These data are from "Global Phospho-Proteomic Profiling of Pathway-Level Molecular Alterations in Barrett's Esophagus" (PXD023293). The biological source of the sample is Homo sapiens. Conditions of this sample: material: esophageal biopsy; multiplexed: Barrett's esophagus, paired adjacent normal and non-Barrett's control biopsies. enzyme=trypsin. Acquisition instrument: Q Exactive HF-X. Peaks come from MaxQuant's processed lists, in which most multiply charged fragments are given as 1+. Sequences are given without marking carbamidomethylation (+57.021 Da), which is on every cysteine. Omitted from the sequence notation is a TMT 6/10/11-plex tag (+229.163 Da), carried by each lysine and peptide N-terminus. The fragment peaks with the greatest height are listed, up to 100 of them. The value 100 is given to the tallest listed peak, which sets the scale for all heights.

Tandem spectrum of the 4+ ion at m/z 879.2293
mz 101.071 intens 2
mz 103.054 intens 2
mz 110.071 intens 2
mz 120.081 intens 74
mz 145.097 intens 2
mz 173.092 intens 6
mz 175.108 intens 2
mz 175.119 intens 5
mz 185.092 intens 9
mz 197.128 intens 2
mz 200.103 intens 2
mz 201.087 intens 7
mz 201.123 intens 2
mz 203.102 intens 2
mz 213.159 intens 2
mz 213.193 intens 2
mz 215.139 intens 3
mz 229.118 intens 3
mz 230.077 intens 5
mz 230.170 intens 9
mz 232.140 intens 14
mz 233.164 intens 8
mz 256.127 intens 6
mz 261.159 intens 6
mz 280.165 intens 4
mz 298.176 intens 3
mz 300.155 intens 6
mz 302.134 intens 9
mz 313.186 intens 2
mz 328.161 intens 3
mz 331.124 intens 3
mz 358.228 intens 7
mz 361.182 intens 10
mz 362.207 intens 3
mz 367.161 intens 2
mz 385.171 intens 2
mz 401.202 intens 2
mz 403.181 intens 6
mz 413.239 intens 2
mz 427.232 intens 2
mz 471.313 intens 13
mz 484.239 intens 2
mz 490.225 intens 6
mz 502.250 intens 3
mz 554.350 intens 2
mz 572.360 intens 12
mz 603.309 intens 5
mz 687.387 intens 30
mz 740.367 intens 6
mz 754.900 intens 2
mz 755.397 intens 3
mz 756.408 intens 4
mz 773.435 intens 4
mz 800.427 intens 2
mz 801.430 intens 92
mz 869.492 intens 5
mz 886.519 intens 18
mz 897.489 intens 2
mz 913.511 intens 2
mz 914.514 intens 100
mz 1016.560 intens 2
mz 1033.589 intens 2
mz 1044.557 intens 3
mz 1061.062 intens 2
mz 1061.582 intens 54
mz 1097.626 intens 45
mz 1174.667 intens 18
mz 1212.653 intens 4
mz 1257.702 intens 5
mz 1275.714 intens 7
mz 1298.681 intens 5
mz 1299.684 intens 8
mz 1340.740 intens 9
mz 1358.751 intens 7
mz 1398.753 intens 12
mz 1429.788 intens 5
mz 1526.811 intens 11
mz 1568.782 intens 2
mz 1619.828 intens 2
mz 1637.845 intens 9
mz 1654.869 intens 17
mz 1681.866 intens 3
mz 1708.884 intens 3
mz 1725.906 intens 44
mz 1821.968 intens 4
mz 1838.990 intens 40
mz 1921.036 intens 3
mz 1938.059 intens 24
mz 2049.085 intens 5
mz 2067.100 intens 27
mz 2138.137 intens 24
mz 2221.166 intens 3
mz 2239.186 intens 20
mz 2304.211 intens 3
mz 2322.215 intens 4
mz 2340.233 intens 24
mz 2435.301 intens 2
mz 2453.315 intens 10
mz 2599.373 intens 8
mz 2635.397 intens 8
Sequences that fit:
1. QITDNIFLTTAEVIAQQVSDKHLEEGR: 0.99
Mods: only the fixed ones | Formula: C148[13C]8H255N39[15N]2O50 | Calculated mass: 3512.8881 Da | Backbone bonds with an ion: 26 of 26 | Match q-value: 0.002 | Source protein: NADP-dependent malic enzyme (ME1, P48163) | Residues: 472-498 | Species: Homo sapiens | Measured neutral mass: 3512.888 Da
Peak annotations: 175.119 = y1+, 232.140 = y2+, 361.182 = y3+, 490.225 = y4+, 603.309 = y5+, 740.367 = y6+, 1097.626 = y7+, 1212.653 = y8+, 1299.684 = y9+, 1398.753 = y10+, 1526.811 = y11+, 1654.869 = y12+, 1725.906 = y13+, 1838.990 = y14+, 1938.059 = y15+, 2067.100 = y16+, 2138.137 = y17+, 2239.186 = y18+, 2340.233 = y19+, 2453.315 = y20+, 358.228 = b1+, 471.313 = b2+, 572.360 = b3+, 687.387 = b4+, 801.430 = b5+, 914.514 = b6+, 1061.582 = b7+, 1174.667 = b8+, 1275.714 = b9+, 754.900 = y11-H2O++, 755.397 = y11-NH3++, 1637.845 = y12-NH3+, 1708.884 = y13-NH3+, 1821.968 = y14-NH3+, 1921.036 = y15-NH3+, 2049.085 = y16-H2O+, 1061.062 = y17-NH3++, 2221.166 = y18-H2O+, 2322.215 = y19-H2O+, 2435.301 = y20-H2O+, 554.350 = b3-H2O+, 897.489 = b6-NH3+, 1044.557 = b7-NH3+, 1257.702 = b9-H2O+, 1358.751 = b10-H2O+, 1429.788 = b11-H2O+, 773.435 = a5+, 886.519 = a6+, 1033.589 = a7+, 145.097 = internal TA-CO, 173.092 = internal TA, 175.108 = internal TT-CO, 185.092 = internal TT-H2O, 197.128 = internal IT-H2O, 200.103 = internal AQ, 201.087 = internal AE, 201.123 = internal EV-CO, 203.102 = internal TT, 213.159 = internal VI, 215.139 = internal IT, 229.118 = internal EV, 230.077 = internal DN, 233.164 = internal IF-CO, 261.159 = internal IF, 300.155 = internal AEV, 302.134 = internal TAE, 313.186 = internal IAQ, 328.161 = internal AQQ, 331.124 = internal TDN, 362.207 = internal FLT, 401.202 = internal TAEV, 403.181 = internal TTAE, 413.239 = internal AEVI, 427.232 = internal AQQV, 101.071 = imm Q, 110.071 = imm H, 120.081 = imm F, 230.170 = cleaved tag